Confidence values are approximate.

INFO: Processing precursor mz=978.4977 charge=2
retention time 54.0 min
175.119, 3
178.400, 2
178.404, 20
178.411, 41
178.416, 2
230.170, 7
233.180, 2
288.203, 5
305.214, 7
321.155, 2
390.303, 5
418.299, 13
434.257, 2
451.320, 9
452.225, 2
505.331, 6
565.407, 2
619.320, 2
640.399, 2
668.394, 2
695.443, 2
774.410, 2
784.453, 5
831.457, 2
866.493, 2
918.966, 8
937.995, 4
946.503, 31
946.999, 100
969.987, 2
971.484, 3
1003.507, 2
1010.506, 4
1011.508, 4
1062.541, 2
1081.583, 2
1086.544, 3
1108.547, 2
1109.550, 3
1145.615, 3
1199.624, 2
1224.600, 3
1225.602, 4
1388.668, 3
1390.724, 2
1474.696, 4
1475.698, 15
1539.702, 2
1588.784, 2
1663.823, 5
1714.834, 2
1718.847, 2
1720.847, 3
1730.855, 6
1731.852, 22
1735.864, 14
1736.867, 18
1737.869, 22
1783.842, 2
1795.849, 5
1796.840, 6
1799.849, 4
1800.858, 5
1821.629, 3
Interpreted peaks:
175.119: y1
452.225: y3
1010.506: y8
418.299: b1
505.331: b2
668.394: b3
831.457: b4
1003.507: b6
321.155: y2-NH3
1224.600: y10-CH4SO
1474.696: y12-CH4SO
1086.544: b7-CH4SO
1199.624: b8-CH4SO
390.303: a1
640.399: a3
946.503: precursor-CH4SO++
969.987: precursor-NH3++
305.214: whole tag
1011.508: y8 isotope
1225.602: y10-CH4SO isotope
Candidate peptides:
#1 [TMTpro]-LSYYDGM[Oxidation]IQLNYR	99%
Error: +1.3 ppm
Share of listed intensity explained: 21%
Bond coverage: 8 of 12
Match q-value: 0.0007
From protein: Cation-independent mannose-6-phosphate receptor (IGF2R, P11717)
Residues: 698-710
Species: Homo sapiens
Observed mass: 1954.981 Da

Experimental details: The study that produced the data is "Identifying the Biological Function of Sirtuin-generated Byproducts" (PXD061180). The sample derives from Homo sapiens. Experimental condition: strain: HCT116; material: cell lysate; extract: soluble fraction after 48-58 °C heat gradient; multiplexed treatments: water control, O-acetyl-ADP-ribose, ADP-ribose, nicotinamide, NAD, AMP (1 mM each). Peptides were produced with trypsin as the protease. How were the spectra acquired? On Orbitrap Fusion Lumos, using HCD.